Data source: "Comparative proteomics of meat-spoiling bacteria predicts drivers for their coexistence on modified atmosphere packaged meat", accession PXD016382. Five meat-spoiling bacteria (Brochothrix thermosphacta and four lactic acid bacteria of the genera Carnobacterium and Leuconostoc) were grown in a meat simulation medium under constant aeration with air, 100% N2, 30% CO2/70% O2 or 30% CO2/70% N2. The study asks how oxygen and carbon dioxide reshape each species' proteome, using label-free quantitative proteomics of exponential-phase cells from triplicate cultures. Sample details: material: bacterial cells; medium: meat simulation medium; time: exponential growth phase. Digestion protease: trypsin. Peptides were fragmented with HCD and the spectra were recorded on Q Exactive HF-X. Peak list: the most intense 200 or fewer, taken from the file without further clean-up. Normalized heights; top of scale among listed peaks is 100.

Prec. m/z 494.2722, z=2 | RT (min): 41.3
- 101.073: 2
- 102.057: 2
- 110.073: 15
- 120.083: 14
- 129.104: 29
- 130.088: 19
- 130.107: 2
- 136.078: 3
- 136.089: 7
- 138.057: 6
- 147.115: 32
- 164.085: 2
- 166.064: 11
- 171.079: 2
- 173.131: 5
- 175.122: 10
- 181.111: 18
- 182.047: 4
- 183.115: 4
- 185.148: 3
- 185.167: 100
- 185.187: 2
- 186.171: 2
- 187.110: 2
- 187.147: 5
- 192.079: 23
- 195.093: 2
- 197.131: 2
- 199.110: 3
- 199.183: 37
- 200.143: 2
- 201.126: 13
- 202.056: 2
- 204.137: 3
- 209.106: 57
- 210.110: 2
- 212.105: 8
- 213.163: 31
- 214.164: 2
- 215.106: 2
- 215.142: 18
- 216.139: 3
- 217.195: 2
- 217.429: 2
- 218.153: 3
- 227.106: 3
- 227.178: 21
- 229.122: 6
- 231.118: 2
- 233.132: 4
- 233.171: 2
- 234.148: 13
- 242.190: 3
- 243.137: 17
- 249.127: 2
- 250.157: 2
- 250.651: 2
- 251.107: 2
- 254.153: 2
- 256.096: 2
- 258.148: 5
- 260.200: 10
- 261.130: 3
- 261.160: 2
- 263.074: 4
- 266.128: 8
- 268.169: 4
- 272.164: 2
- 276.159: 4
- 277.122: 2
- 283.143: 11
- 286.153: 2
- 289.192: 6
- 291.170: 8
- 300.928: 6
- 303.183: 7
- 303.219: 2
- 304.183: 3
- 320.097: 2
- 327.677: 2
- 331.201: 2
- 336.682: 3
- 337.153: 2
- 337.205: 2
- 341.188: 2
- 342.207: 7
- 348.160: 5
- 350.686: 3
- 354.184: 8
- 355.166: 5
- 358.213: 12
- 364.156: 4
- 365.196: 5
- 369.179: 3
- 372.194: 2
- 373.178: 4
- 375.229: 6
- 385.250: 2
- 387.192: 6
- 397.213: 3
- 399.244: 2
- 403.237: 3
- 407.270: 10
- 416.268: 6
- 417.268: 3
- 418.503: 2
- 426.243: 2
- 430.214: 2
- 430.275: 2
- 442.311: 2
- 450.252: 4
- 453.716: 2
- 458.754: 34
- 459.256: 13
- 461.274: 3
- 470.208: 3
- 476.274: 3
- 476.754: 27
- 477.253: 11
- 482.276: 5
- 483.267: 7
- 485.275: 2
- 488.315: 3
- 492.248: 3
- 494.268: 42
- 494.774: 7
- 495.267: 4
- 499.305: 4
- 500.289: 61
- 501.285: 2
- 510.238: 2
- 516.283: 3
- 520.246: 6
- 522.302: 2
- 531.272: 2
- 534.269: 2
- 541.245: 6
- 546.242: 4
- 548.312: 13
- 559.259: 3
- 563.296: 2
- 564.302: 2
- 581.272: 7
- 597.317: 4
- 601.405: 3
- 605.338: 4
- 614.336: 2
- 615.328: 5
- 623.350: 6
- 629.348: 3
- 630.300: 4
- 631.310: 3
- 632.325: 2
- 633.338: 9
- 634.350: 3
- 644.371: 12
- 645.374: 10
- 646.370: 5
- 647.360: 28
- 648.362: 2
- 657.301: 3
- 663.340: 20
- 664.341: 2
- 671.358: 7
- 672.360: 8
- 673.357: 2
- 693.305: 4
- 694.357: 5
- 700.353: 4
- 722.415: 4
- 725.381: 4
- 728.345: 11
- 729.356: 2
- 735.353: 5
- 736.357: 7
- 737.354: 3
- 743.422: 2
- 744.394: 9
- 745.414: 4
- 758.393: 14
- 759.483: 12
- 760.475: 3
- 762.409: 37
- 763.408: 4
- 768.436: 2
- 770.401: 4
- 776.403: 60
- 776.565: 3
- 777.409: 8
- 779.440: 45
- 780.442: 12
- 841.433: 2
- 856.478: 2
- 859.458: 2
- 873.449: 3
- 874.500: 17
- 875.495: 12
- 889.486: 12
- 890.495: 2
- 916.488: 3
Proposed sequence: AHGVTDFLK
Reliability: 99%
Alternatives: none
Monoisotopic mass: 986.5185 Da
Bond coverage: 8 of 8
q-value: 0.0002
Neutral mass: 986.530 Da
Interpreted peaks: 110.07 [imm H] | 120.08 [imm F] | 129.10 [y1-H2O] | 130.09 [y1-NH3] | 130.11 [y1-H2O isotope] | 147.12 [y1] | 181.11 [a2] | 209.11 [b2] | 210.11 [b2 isotope] | 242.19 [y2-H2O] | 258.15 [internal-GVT] | 260.20 [y2] | 266.13 [b3] | 337.21 [a4] | 364.16 [internal-TDF] | 365.20 [b4] | 373.18 [internal-GVTD] | 407.27 [y3] | 458.75 [y8^2+] | 459.26 [y8^2+ isotope] | 522.30 [y4] | 581.27 [b6] | 605.34 [y5-H2O] | 623.35 [y5] | 700.35 [a7] | 722.42 [y6] | 728.35 [b7] | 762.41 [y7-NH3] | 763.41 [y7-NH3 isotope] | 779.44 [y7] | 780.44 [y7 isotope] | 841.43 [b8]
Likely interfering peptide: VIEFPNAAK, charge 2, m/z 494.78; its peaks: 213.16 [b2] | 218.15 [y2] | 289.19 [y3] | 342.21 [b3] | 403.24 [y4] | 500.29 [y5] | 647.36 [y6] | 776.40 [y7] | 889.49 [y8]